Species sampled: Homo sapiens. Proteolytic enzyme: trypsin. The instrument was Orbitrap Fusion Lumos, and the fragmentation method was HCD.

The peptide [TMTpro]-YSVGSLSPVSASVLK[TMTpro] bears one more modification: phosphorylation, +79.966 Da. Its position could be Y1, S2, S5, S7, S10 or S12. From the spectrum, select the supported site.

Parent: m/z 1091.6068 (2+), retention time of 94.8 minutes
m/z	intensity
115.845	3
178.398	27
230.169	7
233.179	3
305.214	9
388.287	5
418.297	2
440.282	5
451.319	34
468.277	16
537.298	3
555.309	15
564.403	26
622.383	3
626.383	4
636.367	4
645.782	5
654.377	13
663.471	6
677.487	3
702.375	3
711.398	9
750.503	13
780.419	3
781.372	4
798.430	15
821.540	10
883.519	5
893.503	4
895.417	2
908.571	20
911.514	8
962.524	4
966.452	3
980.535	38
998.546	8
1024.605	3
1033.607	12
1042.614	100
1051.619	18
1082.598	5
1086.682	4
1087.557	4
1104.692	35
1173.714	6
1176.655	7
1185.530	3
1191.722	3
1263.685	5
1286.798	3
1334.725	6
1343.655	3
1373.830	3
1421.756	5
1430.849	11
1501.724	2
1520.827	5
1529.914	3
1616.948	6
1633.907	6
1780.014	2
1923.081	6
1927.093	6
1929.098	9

Localization to S7 is in line with b5 at 798.430 and b6 at 911.514; localization to S5 is not. For y6 at 908.571 and y8 at 1104.692, S7 gives a match and placement on S10 gives none. What is seen for b2 at 555.309, b3 at 654.377 and b5 at 798.430 fits S7 and does not fit S2. The site of modification is S7; the peptide is [TMTpro]-YSVGSLS[Phospho]PVSASVLK[TMTpro].

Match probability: 99%
Peaks accounted for: 1042.614 (parent-H3PO4 2+); 980.535 (b7-H3PO4); 1104.692 (y8); 451.319 (y1); 564.403 (y2); 908.571 (y6); 468.277 (b1); 798.430 (b5); 555.309 (b2); 654.377 (b3); 750.503 (y4); 1430.849 (y12-H3PO4); 821.540 (y5); 711.398 (b4); 305.214 (tag ion); 911.514 (b6); 1176.655 (b9-H3PO4); 1633.907 (b14-H3PO4); 1173.714 (y9-H3PO4); 663.471 (y3); 1334.725 (b11-H3PO4); 1616.948 (y14-H3PO4); 1520.827 (b13-H3PO4); 440.282 (a1); 1263.685 (b10-H3PO4); 1082.598 (parent-H2O 2+); 883.519 (a6); 1421.756 (b12-H3PO4); 626.383 (a3); 893.503 (b6-H2O); 636.367 (b3-H2O); 1086.682 (y8-H2O); 1343.655 (b10-H2O); 1286.798 (y10-H3PO4); 1373.830 (y11-H3PO4); 1529.914 (y13-H3PO4); 780.419 (b5-H2O); 537.298 (b2-H2O); 1501.724 (b12-H2O)